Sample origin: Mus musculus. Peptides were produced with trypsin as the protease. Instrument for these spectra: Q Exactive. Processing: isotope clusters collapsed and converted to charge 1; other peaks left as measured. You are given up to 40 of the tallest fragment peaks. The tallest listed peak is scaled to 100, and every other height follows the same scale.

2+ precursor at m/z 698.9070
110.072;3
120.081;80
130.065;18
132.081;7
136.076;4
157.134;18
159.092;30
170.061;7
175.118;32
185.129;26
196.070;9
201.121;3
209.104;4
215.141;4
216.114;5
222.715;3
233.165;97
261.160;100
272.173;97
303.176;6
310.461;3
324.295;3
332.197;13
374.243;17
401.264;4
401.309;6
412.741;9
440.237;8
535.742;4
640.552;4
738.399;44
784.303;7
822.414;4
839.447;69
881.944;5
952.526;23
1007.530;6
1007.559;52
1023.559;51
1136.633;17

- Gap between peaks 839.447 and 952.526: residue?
  Gap 113.079: leucine or isoleucine (L/I), residue mass 113.084.

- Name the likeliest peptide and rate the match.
  #1 LFIALTGLQHAGR [confident, 99%]

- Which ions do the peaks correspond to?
  175.118,y1
303.176,y3
440.237,y4
738.399,y7
839.447,y8
952.526,y9
1023.559,y10
261.160,b2
374.243,b3
822.414,y8-NH3
233.165,a2
157.134,internal-IA-CO
185.129,internal-IA
209.104,internal-HA
215.141,internal-LT
332.197,internal-FIA
110.072,imm(H)
120.081,imm(F)

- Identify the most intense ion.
  m/z 261.160 is b2: the first 2 residues (LF), charge 1+.

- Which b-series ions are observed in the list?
  b2 and b3.

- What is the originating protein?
  Complex I assembly factor ACAD9, mitochondrial (Acad9, Q8JZN5), residues 438 to 450.